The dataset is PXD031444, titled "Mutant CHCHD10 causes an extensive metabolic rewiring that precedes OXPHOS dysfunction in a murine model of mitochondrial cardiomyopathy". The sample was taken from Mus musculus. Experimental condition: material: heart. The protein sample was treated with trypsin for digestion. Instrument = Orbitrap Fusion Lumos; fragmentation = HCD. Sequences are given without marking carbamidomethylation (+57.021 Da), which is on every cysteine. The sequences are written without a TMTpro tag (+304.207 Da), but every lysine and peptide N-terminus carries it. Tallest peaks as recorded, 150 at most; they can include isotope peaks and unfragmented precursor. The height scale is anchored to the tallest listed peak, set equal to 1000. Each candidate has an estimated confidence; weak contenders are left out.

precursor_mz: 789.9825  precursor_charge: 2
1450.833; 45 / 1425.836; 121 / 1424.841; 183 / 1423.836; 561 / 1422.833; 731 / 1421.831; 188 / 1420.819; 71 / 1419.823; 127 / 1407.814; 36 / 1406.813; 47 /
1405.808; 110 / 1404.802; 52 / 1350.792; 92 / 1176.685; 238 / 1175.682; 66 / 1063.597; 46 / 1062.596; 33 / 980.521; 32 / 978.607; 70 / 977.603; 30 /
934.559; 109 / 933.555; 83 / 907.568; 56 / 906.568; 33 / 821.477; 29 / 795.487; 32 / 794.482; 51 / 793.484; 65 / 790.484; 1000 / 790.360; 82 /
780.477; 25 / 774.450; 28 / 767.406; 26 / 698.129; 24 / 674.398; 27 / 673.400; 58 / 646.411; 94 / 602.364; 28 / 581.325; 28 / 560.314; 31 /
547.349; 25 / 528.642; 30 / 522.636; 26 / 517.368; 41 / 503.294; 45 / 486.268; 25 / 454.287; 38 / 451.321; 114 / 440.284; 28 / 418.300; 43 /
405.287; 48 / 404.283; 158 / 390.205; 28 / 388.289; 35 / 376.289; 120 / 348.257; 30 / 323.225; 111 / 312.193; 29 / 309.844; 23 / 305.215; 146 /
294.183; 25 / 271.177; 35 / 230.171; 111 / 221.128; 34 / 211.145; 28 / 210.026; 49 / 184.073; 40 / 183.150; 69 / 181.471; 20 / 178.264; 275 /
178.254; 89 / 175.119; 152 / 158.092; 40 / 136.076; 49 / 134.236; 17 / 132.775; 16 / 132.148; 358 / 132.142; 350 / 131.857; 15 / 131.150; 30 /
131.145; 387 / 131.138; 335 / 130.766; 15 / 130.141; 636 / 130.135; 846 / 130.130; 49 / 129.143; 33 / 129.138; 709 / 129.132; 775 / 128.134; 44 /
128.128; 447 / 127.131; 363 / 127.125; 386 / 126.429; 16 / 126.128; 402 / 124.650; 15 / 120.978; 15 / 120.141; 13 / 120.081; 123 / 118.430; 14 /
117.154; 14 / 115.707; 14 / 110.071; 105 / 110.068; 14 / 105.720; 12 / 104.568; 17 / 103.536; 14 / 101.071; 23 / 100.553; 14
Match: VLEFIAVSQLR
Est. probability: 99%
Mods: only the fixed ones; Bonds covered: 8 of 10; Species: Mus musculus; Neutral mass: 1577.950 Da
Marked peaks:
175.119 → y1
503.294 → y4
602.364 → y5
673.400 → y6
933.555 → y8
1062.596 → y9
1175.682 → y10
404.283 → b1
517.368 → b2
646.411 → b3
793.484 → b4
906.568 → b5
977.603 → b6
158.092 → y1-NH3
271.177 → y2-NH3
486.268 → y4-NH3
376.289 → a1
390.205 → internal LEF
101.071 → imm. Q
120.081 → imm. F
305.215 → cleaved tag
126.128 → tag reporter
127.125 → tag reporter
127.131 → tag reporter
128.128 → tag reporter
128.134 → tag reporter
129.132 → tag reporter
129.138 → tag reporter
129.143 → tag reporter
130.130 → tag reporter
130.135 → tag reporter
130.141 → tag reporter
131.138 → tag reporter
131.145 → tag reporter
131.150 → tag reporter
132.142 → tag reporter
132.148 → tag reporter
405.287 → b1 M+1
674.398 → y6 M+1
794.482 → b4 M+1
795.487 → b4 M+2